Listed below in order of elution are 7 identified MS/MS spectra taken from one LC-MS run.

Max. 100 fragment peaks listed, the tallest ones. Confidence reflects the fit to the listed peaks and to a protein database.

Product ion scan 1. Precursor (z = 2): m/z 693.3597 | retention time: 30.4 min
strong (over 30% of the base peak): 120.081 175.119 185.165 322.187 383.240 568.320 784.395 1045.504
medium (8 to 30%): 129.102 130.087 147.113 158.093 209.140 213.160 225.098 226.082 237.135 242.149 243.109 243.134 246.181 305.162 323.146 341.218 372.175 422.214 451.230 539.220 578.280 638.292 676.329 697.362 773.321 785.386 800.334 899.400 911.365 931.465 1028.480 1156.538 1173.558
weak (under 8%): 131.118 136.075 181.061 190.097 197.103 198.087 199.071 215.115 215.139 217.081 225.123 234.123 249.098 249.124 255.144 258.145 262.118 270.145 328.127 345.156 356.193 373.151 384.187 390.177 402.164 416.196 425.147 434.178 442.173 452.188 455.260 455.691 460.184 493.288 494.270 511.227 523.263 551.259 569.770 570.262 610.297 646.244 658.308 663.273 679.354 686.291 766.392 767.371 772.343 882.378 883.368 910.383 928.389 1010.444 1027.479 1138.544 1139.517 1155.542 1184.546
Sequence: VIQNFSEGQHVK (secure, 99%)
Modified residues: none | Formula: C61H96N18O19 | Intensity explained: 57% | Order not shown by the fragments: V1-I2, G8-Q9
Assignments:
immonium F: 120.08
y1-H2O: 129.10
y1-NH3: 130.09
y1: 147.11
a2: 185.17
internal SE-H2O: 199.07
internal HV-CO: 209.14
b2: 213.16
internal QN-CO: 215.12
internal SE: 217.08
internal NF-CO: 234.12
internal HV: 237.14
internal IQ: 242.15
internal QN: 243.11
y2: 246.18
internal NF: 262.12
internal GQH: 323.15
b3: 341.22
internal IQN: 356.19
y3: 383.24
y7-NH3^2+: 384.19
internal QNF: 390.18
internal SEGQ: 402.16
internal GQHV: 422.21
internal EGQH: 452.19
b4: 455.26
y4-H2O: 493.29
y4-NH3: 494.27
y5: 568.32
y10-H2O^2+: 578.28
y6-H2O: 679.35
y6: 697.36
y7-NH3: 767.37
y7: 784.40
y8: 931.47
y9-NH3: 1028.48
y9: 1045.50
y10-NH3: 1156.54
y10: 1173.56

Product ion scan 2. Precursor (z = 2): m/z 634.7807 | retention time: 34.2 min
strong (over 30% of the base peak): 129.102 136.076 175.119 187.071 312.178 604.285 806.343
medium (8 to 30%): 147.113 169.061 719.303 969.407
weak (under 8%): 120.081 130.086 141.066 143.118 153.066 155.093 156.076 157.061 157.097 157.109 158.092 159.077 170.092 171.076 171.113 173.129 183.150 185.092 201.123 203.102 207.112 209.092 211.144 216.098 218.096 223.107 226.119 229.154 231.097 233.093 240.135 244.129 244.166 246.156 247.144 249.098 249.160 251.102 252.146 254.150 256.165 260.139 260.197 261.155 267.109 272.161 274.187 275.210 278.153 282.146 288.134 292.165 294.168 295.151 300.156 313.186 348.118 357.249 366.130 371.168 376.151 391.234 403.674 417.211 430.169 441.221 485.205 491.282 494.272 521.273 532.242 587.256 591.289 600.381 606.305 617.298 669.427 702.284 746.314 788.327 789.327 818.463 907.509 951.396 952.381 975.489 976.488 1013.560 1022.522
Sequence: EGLYSDYEHR (secure, 99%)
Modified residues: none | Formula: C55H77N15O20 | Intensity explained: 63% | Order not shown by the fragments: E1-G2, S5-D6
Assignments:
immonium Y: 136.08
internal GL-CO: 143.12
y1-H2O: 157.11
y1-NH3: 158.09
a2: 159.08
b2-H2O: 169.06
internal GL: 171.11
y1: 175.12
b2: 187.07
internal YS-CO: 223.11
internal YS-H2O: 233.09
internal EH-H2O: 249.10
internal YS: 251.10
internal EH: 267.11
a3: 272.16
b3-H2O: 282.15
y2-H2O: 294.17
y2-NH3: 295.15
b3: 300.16
y2: 312.18
internal YSD-H2O: 348.12
internal YSD: 366.13
y6^2+: 403.67
internal YEH: 430.17
y3: 441.22
y7^2+: 485.21
b5-H2O: 532.24
y4-NH3: 587.26
y4: 604.29
y5-NH3: 702.28
y6-H2O: 788.33
y6: 806.34
y7-H2O: 951.40
y7-NH3: 952.38
y7: 969.41

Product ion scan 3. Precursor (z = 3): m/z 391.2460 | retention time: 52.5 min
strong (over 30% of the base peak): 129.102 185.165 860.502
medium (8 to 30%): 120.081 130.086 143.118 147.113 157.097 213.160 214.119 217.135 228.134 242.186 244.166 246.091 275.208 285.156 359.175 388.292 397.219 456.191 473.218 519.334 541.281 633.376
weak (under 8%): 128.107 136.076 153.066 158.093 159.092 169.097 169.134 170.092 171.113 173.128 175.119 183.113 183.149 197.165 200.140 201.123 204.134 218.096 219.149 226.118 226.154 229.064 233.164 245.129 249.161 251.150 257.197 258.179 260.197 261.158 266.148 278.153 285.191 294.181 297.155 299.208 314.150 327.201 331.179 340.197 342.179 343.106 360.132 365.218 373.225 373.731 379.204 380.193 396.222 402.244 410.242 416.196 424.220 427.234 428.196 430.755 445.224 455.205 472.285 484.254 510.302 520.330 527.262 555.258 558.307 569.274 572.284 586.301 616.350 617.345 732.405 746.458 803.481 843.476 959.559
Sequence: VIVGGLNMIKK (secure, 99%)
Modified residues: none | Formula: C53H98N14O13S | Intensity explained: 65% | Order not shown by the fragments: V1-I2
Assignments:
y1-H2O: 129.10
y1-NH3: 130.09
internal GL-CO: 143.12
y1: 147.11
internal VG: 157.10
internal GL: 171.11
a2: 185.17
internal LN-CO: 200.14
b2: 213.16
internal VGG: 214.12
internal NM-CO: 218.10
internal LN: 228.13
internal IK: 242.19
internal NM: 246.09
y2-H2O: 257.20
y2-NH3: 258.18
y2: 275.21
internal GLN: 285.16
internal IVGG: 327.20
internal GGLN: 342.18
internal LNM: 359.18
y6-NH3^2+: 365.22
internal MIK: 373.23
y6^2+: 373.73
y3: 388.29
y7^2+: 402.24
internal GLNM: 416.20
y8^2+: 430.76
y4: 519.33
y5-NH3: 616.35
y5: 633.38
y6: 746.46
y7: 803.48
y8-NH3: 843.48
y8: 860.50

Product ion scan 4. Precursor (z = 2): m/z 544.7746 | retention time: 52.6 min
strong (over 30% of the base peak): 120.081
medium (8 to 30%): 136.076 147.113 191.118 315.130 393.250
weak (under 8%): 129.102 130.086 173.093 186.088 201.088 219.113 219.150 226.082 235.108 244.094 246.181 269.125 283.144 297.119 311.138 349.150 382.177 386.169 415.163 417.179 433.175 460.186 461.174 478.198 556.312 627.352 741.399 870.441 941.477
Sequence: FAENAYFVK (secure, 99%)
Modified residues: none | Formula: C53H73N11O14 | Intensity explained: 93% | Order not shown by the fragments: none
Assignments:
immonium F: 120.08
y1-H2O: 129.10
y1-NH3: 130.09
immonium Y: 136.08
y1: 147.11
internal AE-CO: 173.09
internal NA: 186.09
a2: 191.12
internal AE: 201.09
b2: 219.11
internal EN-H2O: 226.08
internal AY: 235.11
internal EN: 244.09
y2: 246.18
internal YF-CO: 283.14
internal AEN-H2O: 297.12
internal YF: 311.14
internal AEN: 315.13
internal NAY: 349.15
internal AYF: 382.18
internal AENA: 386.17
y3: 393.25
y4: 556.31
y5: 627.35
y6: 741.40
y7: 870.44
y8: 941.48

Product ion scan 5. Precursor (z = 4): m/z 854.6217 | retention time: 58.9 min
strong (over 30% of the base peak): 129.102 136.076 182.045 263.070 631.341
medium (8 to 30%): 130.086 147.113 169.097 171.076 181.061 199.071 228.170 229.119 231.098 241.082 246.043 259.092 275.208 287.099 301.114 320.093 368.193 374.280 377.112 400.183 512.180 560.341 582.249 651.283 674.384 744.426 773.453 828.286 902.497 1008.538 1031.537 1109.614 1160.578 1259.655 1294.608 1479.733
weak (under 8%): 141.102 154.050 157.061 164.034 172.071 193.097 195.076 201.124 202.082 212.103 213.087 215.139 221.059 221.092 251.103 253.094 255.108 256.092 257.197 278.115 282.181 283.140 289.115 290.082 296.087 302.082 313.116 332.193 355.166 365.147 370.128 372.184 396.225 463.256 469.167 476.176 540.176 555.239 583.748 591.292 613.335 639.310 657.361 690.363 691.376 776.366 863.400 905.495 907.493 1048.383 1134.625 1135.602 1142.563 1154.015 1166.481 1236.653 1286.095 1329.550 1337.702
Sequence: DM(ox)GGYSSNPAINQDHSMDGYVEEEVNGEVKK (secure, 99%)
Modified residues: oxidation on M2 | Formula: C141H215N39O56S2 | Intensity explained: 48% | Order not shown by the fragments: D1-M2, S6-N8, P9-I11, N12-S16, M17-D18, G19-Y20, G27-E28
Assignments:
y1-H2O: 129.10
y1-NH3: 130.09
immonium Y: 136.08
y1: 147.11
b2-CH4SO: 199.07
b3-CH4SO: 256.09
y2-H2O: 257.20
b2: 263.07
y2: 275.21
internal GGY: 278.12
internal PAI: 282.18
internal NPA: 283.14
internal SSN: 289.12
internal NGE: 301.11
b3-H2O: 302.08
b4-CH4SO: 313.12
b3: 320.09
internal GGYS: 365.15
y3: 374.28
b4: 377.11
internal NPAI: 396.23
internal EVNG: 400.18
b5-CH4SO: 476.18
a5: 512.18
b5: 540.18
y5: 560.34
internal PAINQD: 639.31
y6-NH3: 657.36
y6: 674.38
y7: 773.45
b8: 828.29
y15^2+: 863.40
y8: 902.50
y9: 1031.54
y10-H2O: 1142.56
y20^2+: 1154.02
y10: 1160.58
y11: 1259.66
y23-NH3^2+: 1286.10
y23^2+: 1294.61
y13: 1479.73

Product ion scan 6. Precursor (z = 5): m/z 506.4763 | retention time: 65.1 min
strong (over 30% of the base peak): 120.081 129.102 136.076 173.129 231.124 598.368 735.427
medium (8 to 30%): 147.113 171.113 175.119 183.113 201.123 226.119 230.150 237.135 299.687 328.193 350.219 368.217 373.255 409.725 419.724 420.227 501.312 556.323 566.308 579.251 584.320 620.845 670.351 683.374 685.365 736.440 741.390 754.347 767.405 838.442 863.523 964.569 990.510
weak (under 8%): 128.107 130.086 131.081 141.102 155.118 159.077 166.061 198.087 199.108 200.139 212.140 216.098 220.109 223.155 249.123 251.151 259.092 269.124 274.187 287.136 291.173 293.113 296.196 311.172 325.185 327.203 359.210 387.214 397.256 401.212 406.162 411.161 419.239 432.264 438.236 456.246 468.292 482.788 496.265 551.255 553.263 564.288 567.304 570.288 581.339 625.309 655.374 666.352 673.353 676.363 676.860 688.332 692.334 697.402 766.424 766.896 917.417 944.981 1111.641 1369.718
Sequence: LSIPTKENLYEEFTKHPQVVR (secure, 99%)
Modified residues: none | Formula: C115H182N30O34 | Intensity explained: 57% | Order not shown by the fragments: L1-S2, I3-K6, E7-L9
Assignments:
immonium F: 120.08
immonium Y: 136.08
internal PT-CO: 171.11
a2: 173.13
y1: 175.12
b2-H2O: 183.11
internal PT: 199.11
b2: 201.12
internal TK-H2O: 212.14
internal PQ: 226.12
internal TK: 230.15
internal FT: 249.12
internal EE: 259.09
y2: 274.19
y5-NH3^2+: 291.17
internal YE: 293.11
b3-H2O: 296.20
y5^2+: 299.69
internal PQV: 325.19
internal PTK: 327.20
y6^2+: 368.22
y3: 373.26
internal EEF: 406.16
y7^2+: 432.26
internal PTKE: 456.25
y8^2+: 482.79
y4: 501.31
y9^2+: 556.32
internal PTKEN: 570.29
y5-NH3: 581.34
y5: 598.37
y10^2+: 620.85
y11-H2O^2+: 676.36
y11-H2O^2+ iso1: 676.86
internal PTKENL: 683.37
y11^2+: 685.37
y6: 735.43
y12^2+: 766.90
y7: 863.52
y15^2+: 944.98
y8: 964.57
y9: 1111.64
y11: 1369.72
Probably mixed in: VHLSFLSAQSLPASDAHLK [z=4] - y1 147.11, b2 237.14, b3 350.22, y3 397.26, y4 468.29, b5 584.32, y6 670.35, b6 697.40, y7 741.39, y8 838.44

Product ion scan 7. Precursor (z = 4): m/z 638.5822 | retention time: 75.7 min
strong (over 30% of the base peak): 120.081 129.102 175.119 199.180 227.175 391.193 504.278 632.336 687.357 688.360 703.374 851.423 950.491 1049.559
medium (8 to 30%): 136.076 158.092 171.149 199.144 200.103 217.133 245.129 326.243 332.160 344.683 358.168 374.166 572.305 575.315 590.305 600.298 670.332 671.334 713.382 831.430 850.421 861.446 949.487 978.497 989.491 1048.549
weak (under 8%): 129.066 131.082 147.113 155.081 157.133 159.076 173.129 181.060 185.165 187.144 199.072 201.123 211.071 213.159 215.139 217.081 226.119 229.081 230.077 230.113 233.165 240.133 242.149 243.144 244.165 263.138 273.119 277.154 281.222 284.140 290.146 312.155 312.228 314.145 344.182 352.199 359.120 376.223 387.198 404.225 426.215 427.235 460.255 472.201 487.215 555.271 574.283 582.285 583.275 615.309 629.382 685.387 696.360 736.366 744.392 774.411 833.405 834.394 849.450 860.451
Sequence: KNDEIIFEKPFSLESAAGALTDR (secure, 99%)
Modified residues: none | Formula: C113H179N29O38 | Intensity explained: 37% | Order not shown by the fragments: K1-N2, K9-E14
Assignments:
immonium F: 120.08
y1-NH3: 158.09
y1: 175.12
internal AAG: 200.10
b2-NH3: 226.12
internal SAA: 230.11
internal GAL: 242.15
b2: 243.14
y2-NH3: 273.12
y2: 290.15
internal PFS: 332.16
b3: 358.17
internal NDE: 359.12
y3-NH3: 374.17
y3: 391.19
internal KPFS: 460.26
internal NDEI: 472.20
b4: 487.22
y4: 504.28
a5: 572.31
internal PFSLE: 574.28
y5: 575.32
b5-H2O: 582.29
b5-NH3: 583.28
b5: 600.30
y6-NH3: 615.31
y6: 632.34
a6: 685.39
b6-NH3: 696.36
y7: 703.37
b6: 713.38
y8: 774.41
b7: 860.45
y9: 861.45
b8: 989.49
Probably mixed in: LLVVYPWTQR [z=2] - b2 227.18, b3 326.24, y3 404.23, y4 590.31, y5 687.36, y6 850.42, y7 949.49

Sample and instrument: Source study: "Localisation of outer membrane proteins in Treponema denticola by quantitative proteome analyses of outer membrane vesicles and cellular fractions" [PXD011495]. The sample was prepared from Treponema denticola ATCC 35405. The sample: strain: ATCC 35405. Enzymatic digestion was performed using trypsin. The data come from Q Exactive.